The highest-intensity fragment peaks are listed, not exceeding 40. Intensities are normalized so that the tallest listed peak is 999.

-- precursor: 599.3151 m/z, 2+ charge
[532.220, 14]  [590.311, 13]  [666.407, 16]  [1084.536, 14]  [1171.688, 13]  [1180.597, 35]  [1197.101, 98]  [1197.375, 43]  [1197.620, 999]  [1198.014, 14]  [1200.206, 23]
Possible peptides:
  ERMDHLRQL, 60%
Neutral mass: 1196.616 Da
Labelled peaks:
1197.620  p
666.407  y5
532.220  b4
590.311  p-H2O(2+)

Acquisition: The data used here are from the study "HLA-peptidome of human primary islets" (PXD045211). Source organism: Homo sapiens. Recorded for this sample: material: pancreatic islets; clinical group: non-diabetic donor; treatment: none (untreated); extract: HLA class I-bound peptides (W6/32 immunoprecipitation). No digest: the peptides were measured without adding a protease. Run on timsTOF SCP.